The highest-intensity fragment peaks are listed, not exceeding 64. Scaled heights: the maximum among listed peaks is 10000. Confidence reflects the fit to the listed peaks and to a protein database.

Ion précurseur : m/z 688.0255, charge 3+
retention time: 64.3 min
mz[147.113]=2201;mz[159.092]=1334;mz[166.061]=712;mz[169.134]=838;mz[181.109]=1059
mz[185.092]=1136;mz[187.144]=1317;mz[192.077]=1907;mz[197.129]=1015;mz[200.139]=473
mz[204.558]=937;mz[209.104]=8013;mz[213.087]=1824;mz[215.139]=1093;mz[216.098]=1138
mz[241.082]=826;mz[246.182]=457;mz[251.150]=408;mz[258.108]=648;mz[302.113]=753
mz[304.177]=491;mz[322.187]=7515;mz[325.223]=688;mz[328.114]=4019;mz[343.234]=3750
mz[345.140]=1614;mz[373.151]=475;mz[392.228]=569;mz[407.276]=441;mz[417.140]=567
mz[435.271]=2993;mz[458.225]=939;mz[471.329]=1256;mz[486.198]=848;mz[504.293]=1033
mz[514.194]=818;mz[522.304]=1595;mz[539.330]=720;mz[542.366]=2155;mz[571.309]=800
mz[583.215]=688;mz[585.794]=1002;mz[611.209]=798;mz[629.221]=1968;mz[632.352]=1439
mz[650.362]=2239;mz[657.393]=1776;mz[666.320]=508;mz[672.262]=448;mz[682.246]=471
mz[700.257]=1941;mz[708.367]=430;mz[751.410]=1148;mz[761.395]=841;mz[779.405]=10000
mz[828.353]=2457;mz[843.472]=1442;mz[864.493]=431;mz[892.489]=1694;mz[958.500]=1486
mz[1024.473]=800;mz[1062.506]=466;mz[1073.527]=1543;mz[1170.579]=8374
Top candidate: AHLLSQEIPDDWDAKPVK
Confidence: 99%
Other candidates: none close
PTMs: none; Elemental formula: C93H144N24O29; Mass error: +0.8 ppm; Precursor neutral mass: 2061.055 Da; Order not shown by the fragments: A1-H2
Peak annotations: 147.113 -> y1 +K; 246.182 -> y2 +V; 343.234 -> y3 +P; 471.329 -> y4 +K; 542.366 -> y5 +A; 657.393 -> y6 +D; 843.472 -> y7 +W; 958.500 -> y8 +D; 1073.527 -> y9 +D; 1170.579 -> y10 +P; 585.794 -> y10++; 209.104 -> b2 +AH; 322.187 -> b3 +L; 435.271 -> b4 +L; 522.304 -> b5 +S; 650.362 -> b6 +Q; 779.405 -> b7 +E; 892.489 -> b8 +I; 325.223 -> y3-H2O; 304.177 -> b3-H2O; 504.293 -> b5-H2O; 632.352 -> b6-H2O; 761.395 -> b7-H2O; 181.109 -> a2; 407.276 -> a4; 751.410 -> a7; 864.493 -> a8; 169.134 -> internal PV-CO; 185.092 -> internal PD-CO; 197.129 -> internal PV; 200.139 -> internal AK; 213.087 -> internal PD; 216.098 -> internal SQ; 251.150 -> internal HL; 258.108 -> internal QE; 302.113 -> internal DW; 328.114 -> internal PDD; 345.140 -> internal SQE; 373.151 -> internal WDA; 417.140 -> internal DDW; 458.225 -> internal LSQE; 514.194 -> internal PDDW; 629.221 -> internal PDDWD; 700.257 -> internal PDDWDA; 159.092 -> imm. W

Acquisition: The digesting enzyme was trypsin. Instrument: Q Exactive.